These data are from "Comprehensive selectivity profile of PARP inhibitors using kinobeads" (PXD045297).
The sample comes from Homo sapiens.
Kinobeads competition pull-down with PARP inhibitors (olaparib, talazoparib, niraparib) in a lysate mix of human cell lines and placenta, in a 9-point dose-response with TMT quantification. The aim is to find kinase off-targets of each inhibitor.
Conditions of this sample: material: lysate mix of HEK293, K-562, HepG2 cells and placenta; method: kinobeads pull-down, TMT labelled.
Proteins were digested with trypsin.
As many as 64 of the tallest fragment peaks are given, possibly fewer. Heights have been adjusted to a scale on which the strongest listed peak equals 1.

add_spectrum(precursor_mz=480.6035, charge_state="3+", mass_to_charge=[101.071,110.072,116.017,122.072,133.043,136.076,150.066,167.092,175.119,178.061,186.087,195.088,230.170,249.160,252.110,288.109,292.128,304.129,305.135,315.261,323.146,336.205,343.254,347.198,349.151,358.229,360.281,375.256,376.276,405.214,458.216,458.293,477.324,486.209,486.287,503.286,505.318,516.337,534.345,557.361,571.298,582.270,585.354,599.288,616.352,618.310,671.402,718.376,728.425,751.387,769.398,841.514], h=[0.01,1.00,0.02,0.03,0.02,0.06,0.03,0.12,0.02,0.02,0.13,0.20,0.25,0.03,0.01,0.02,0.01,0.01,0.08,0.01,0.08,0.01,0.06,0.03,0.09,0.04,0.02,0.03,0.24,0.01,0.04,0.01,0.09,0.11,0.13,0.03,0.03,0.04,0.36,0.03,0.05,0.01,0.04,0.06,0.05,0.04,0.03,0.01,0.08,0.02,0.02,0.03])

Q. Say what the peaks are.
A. y1 +K[+229.1629] at 376.276; y2 +T at 477.324; y3 +G at 534.345; y4 +H at 671.402; y4++ at 336.205; y5 +G at 728.425; y6 +I at 841.514; b2 +HG at 195.088; b3 +Q at 323.146; b4 +Y at 486.209; b5 +L at 599.288; b7 +IG at 769.398; y3-H2O at 516.337; b3-H2O at 305.135; b5-NH3 at 582.270; b7-H2O at 751.387; a2 at 167.092; a4 at 458.216; a5 at 571.298; int(GQ) at 186.087; int(GHG) at 252.110; int(QY) at 292.128; int(GQY) at 349.151; int(QYL) at 405.214; imm. Q at 101.071; imm. H at 110.072; imm. Y at 136.076; cleaved tag at 230.170

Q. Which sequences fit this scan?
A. HGQYLIGHGTK[+229.1629], almost certain, 99%

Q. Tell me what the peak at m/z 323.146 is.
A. Peak at m/z 323.146, assigned b3: the first 3 residues (HGQ), charge 1+.

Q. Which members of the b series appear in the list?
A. b2, b3, b4, b5 and b7.

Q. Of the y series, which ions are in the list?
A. y1, y2, y3, y4, y5 and y6.